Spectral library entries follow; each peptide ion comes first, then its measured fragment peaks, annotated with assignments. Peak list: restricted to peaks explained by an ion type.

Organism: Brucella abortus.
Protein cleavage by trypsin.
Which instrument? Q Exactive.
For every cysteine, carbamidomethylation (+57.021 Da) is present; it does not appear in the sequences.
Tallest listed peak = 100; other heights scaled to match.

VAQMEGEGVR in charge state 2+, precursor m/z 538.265
	143.1182, 27 a2+
	158.0933, 3 y1-NH3+
	171.1133, 26 b2+
	175.1192, 21 y1+
	331.2095, 25 y3+
	444.2079, 44 y8-H2O++
	460.2555, 4 y4+
	517.2738, 61 y5+
	628.3040, 11 y6-H2O+
	646.3165, 60 y6+
	760.3295, 3 y7-NH3+
	777.3578, 100 y7+
	887.4039, 6 y8-H2O+
	888.3889, 24 y8-NH3+
	905.4171, 39 y8+
	976.4521, 27 y9+
Conf.: 99%

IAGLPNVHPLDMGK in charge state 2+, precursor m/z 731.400
	129.1025, 7 y1-H2O+
	143.1179, 11 int. GL-CO
	147.1125, 8 y1+
	171.1132, 2 int. GL
	204.1346, 9 y2+
	212.1034, 8 int. PN
	242.1504, 90 b3+
	311.1716, 9 int. PNV
	326.1706, 3 int. PLD
	335.1755, 17 y3+
	339.2036, 3 int. AGLP
	355.2344, 3 b4+
	448.2300, 14 int. PNVH
	450.2010, 7 y4+
	554.2850, 43 y10++
	642.3314, 4 y6-H2O+
	658.3679, 2 int. PNVHPL
	660.3395, 58 y6+
	674.8595, 3 y13++
	779.3826, 10 y7-H2O+
	797.3956, 15 y7+
	802.4559, 3 b8+
	896.4578, 8 y8+
	1010.5093, 4 y9+
	1089.5441, 4 y10-H2O+
	1107.5630, 100 y10+
	1127.6147, 3 b11+
	1277.6593, 8 y12+
Conf.: 99%

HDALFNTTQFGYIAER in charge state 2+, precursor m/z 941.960
	136.0764, 59 Imm-Y
	175.1194, 19 y1+
	221.0942, 8 int. GY
	253.0939, 100 b2+
	300.1563, 18 int. DAL
	324.1309, 70 b3+
	334.1759, 6 int. GYI
	358.1733, 6 y3-NH3+
	375.1992, 18 y3+
	409.2204, 11 a4+
	437.2141, 56 b4+
	488.2806, 8 y4+
	556.2879, 10 a5+
	584.2809, 27 b5+
	651.3431, 6 y5+
	698.3311, 8 b6+
	708.3658, 19 y6+
	855.4406, 8 y7+
	932.9468, 23 parent-H2O++
	933.4562, 33 parent-NH3++
	983.4940, 23 y8+
	1084.5396, 25 y9+
	1185.5947, 32 y10+
	1299.6365, 61 y11+
	1446.7125, 72 y12+
	1559.7975, 34 y13+
	1630.8219, 55 y14+
	1745.8517, 26 y15+
Conf.: 99%

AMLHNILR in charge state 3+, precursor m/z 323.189
	251.1506, 20 int. LH
	288.2040, 19 y2+
	326.6991, 89 y5++
	365.1939, 13 int. LHN
	401.2894, 17 y3+
	515.3328, 100 y4+
	652.3873, 25 y5+
Conf.: 99%